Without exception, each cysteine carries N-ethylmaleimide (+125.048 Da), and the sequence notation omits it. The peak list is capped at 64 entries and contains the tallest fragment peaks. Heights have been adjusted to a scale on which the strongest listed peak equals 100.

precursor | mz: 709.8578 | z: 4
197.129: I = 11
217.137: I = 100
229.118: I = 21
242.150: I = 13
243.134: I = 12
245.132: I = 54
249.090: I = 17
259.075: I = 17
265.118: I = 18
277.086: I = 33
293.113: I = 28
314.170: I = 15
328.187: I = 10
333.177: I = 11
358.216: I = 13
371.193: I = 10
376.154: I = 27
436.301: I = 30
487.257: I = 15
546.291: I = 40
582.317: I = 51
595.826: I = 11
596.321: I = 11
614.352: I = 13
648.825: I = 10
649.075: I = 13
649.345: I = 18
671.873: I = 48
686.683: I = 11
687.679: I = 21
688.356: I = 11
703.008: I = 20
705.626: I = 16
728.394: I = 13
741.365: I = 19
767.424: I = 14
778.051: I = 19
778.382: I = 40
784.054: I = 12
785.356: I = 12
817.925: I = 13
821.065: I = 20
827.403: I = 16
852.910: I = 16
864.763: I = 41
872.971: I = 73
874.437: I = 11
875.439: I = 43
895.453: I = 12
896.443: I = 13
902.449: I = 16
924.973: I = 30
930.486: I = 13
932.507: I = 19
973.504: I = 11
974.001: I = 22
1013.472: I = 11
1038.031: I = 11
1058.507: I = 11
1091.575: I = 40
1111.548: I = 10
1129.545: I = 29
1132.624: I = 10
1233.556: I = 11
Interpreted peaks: 333.18 -> y3 +ADK, 614.35 -> y6 +PAI, 728.39 -> y7 +N, 767.42 -> y14^2+, 872.97 -> y16^2+ +PN, 582.32 -> y16^3+, 930.49 -> y17^2+ +D, 974.00 -> y18^2+ +S, 1038.03 -> y19^2+ +Q, 1111.55 -> y20^2+ +M[+15.9949], 741.37 -> y20^3+, 784.05 -> y21^3+ +Q, 864.76 -> y23^3+ +LE, 648.83 -> y23^4+, 245.13 -> b2 +MI, 358.22 -> b3 +L, 487.26 -> b4 +E, 217.14 -> a2, 371.19 -> int(LEQ), 649.08 -> y23^4+ isotope
ID: MILEQM[+15.9949]QSDPNAVKEHLQNPAIADK
Match confidence: 0.99
Also possible: none in contention
PTMs: oxidation on M6; Chemical formula: C120H198N34O41S2; Theoretical neutral mass: 2835.3895 Da; Precursor error: +4.4 ppm; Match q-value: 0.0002; From protein: Stress-induced-phosphoprotein 1 (Stip1, Q9VPN5); Protein positions: 453-477; Order taken from the database: M1-I2, P10-N11, A12-Q18, P20-I22, A23-K25

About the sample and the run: The material is from Drosophila melanogaster. The sample: strain: S2R+; material: cells; silac mix: Hakai knockdown (heavy) vs lacZ control knockdown (light), forward. The digestion used trypsin. Fragmentation was carried out by HCD, with Q Exactive Plus as the instrument.